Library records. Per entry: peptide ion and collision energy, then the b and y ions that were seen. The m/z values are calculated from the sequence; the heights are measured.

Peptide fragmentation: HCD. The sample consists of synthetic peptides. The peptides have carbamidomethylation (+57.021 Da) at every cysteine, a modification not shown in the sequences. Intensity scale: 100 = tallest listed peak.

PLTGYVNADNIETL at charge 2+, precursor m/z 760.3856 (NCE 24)
132.102/19 y1
211.144/7 b2
233.150/100 y2
312.192/6 b3
362.192/14 y3
369.213/3 b4
475.276/2 y4
532.277/18 b5
631.345/32 b6
704.346/3 y6
745.388/12 b7
816.425/13 b8
889.426/5 y8
931.452/13 b9
1045.495/43 b10
1158.579/39 b11
1208.579/2 y11
1287.622/58 b12
1388.669/4 b13

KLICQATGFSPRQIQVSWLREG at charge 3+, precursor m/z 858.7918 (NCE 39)
181.095/12 y3(2+)
242.186/42 b2
355.270/37 b3
361.183/23 y3
474.267/15 y4
734.905/24 y12(2+)
747.378/35 y6
778.421/37 y13(2+)
846.447/16 y7
880.466/45 y15(2+)
930.989/38 y16(2+)
966.508/65 y17(2+)
974.505/26 y8
1030.537/54 y18(2+)
1087.589/28 y9
1110.553/100 y19(2+)
1167.095/77 y20(2+)
1215.648/34 y10
1223.637/22 y21(2+)

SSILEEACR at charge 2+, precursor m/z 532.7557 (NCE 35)
175.071/13 b2
175.119/26 y1
288.155/22 b3
335.150/5 y2
401.239/4 b4
406.187/24 y3
445.724/1 y7(2+)
530.282/1 b5
535.229/46 y4
664.272/97 y5
777.356/100 y6
890.440/16 y7

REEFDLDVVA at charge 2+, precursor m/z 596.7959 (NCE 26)
189.123/22 y2
286.151/1 b2
288.192/1 y3
339.148/1 b5(2+)
395.690/3 b6(2+)
415.194/1 b3
453.204/11 b7(2+)
502.738/5 b8(2+)
552.272/1 b9(2+)
562.262/2 b4
677.289/9 b5
790.373/5 b6
905.400/84 b7
1004.468/100 b8
1103.537/1 b9

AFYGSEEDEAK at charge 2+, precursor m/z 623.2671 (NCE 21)
147.113/2 y1
218.150/4 y2
219.113/48 b2
347.193/2 y3
382.176/14 b3
404.172/1 y7(2+)
439.198/6 b4
462.219/3 y4
514.214/100 y9(2+)
526.230/2 b5
587.749/14 y10(2+)
591.262/5 y5
655.272/1 b6
720.305/7 y6
784.315/1 b7
807.337/14 y7
864.358/57 y8
899.342/1 b8
1027.422/73 y9
1099.422/1 b10
1174.490/1 y10

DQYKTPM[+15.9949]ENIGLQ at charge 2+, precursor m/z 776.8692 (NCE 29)
147.076/100 y1
244.093/56 b2
260.160/26 y2
317.182/18 y3
407.156/15 b3
430.266/10 y4
440.697/2 b7(2+)
505.218/4 b8(2+)
535.251/9 b4
544.309/2 y5
562.240/12 b9(2+)
618.782/13 b10(2+)
636.299/26 b5
647.293/12 b11(2+)
655.326/1 y11(2+)
673.352/1 y6
703.835/2 b12(2+)
733.352/1 b6
820.387/1 y7
880.387/9 b7
917.440/11 y8
1009.430/4 b8
1018.487/4 y9
1123.472/10 b9
1146.582/5 y10
1236.557/8 b10
1293.578/9 b11
1309.646/4 y11
1406.662/4 b12

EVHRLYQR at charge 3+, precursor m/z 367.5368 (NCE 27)
175.119/21 y1
303.178/14 y2
368.217/70 y5(2+)
436.746/100 y6(2+)
466.241/21 y3
486.280/14 y7(2+)
579.325/19 y4

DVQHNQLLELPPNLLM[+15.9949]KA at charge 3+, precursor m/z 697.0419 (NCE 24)
215.103/1 b2
218.150/6 y2
361.664/3 b6(2+)
365.185/3 y3
401.728/1 y7(2+)
418.206/10 b7(2+)
450.255/100 y8(2+)
474.749/19 b8(2+)
478.269/2 y4
506.797/9 y9(2+)
539.270/54 b9(2+)
571.318/1 y10(2+)
595.812/18 b10(2+)
644.338/2 b11(2+)
705.396/1 y6
722.322/7 b6
802.449/15 y7
806.428/2 b14(2+)
862.970/1 b15(2+)
899.502/94 y8
936.488/2 b16(2+)
948.490/8 b8
1012.586/6 y9
1077.532/36 b9
1141.629/7 y10
1190.616/23 b10
1254.713/2 y11

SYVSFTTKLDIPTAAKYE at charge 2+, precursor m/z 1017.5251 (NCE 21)
251.103/9 b2
311.124/8 y2
350.171/8 b3
437.203/3 b4
439.219/28 y3
510.256/17 y4
581.293/5 y5
584.271/3 b5
685.319/3 b6
762.901/5 b14(2+)
779.393/95 y7
786.367/3 b7
798.419/13 b15(2+)
799.427/8 y14(2+)
842.943/21 y15(2+)
862.467/18 b16(2+)
892.477/58 y8
914.462/9 b8
943.999/100 b17(2+)
1007.504/16 y9
1027.546/11 b9
1120.589/18 y10
1142.573/51 b10
1248.683/6 y11
1255.657/92 b11
1349.731/7 y12
1450.779/11 y13
1453.757/5 b13
1524.794/13 b14
1595.832/22 b15
1684.879/5 y15
1723.927/4 b16

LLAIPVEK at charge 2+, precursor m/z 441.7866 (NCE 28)
147.113/1 y1
227.175/32 b2
236.642/1 y4(2+)
276.155/9 y2
293.184/1 y5(2+)
298.213/13 b3
375.224/1 y3
385.245/2 y7(2+)
411.297/1 b4
472.277/84 y4
585.361/14 y5
656.398/100 y6
769.482/21 y7

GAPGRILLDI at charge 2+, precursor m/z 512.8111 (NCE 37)
129.066/33 b2
132.102/96 y1
226.119/1 b3
247.129/99 y2
360.213/5 y3
439.241/27 b5
448.782/19 y8(2+)
552.325/16 b6
665.409/41 b7
742.482/4 y6
778.493/28 b8
799.504/41 y7
893.520/52 b9
896.556/100 y8